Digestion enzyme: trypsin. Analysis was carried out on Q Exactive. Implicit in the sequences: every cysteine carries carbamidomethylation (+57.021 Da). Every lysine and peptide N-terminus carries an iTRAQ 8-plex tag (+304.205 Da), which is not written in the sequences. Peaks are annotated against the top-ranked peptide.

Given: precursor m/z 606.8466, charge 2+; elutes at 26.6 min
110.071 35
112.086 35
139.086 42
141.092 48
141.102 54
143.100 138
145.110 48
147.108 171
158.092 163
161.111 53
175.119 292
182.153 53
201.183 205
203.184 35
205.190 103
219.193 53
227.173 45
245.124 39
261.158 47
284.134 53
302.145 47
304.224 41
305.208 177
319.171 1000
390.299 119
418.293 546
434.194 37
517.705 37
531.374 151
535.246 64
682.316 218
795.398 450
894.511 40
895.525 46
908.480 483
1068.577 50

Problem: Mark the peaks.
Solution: 175.12 y1 +R | 319.17 y3 +GS | 434.19 y4 +D | 535.25 y5 +T | 682.32 y6 +F | 795.40 y7 +I | 418.29 b1 +L | 531.37 b2 +I | 894.51 b5 +FTD | 158.09 y1-NH3 | 245.12 y2-NH3 | 302.15 y3-NH3 | 390.30 a1 | 261.16 internal-IF | 112.09 imm(R-NH3)

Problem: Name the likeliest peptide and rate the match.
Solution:
1) LIFTDGSR: 99%

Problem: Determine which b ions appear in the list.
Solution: b1, b2 and b5.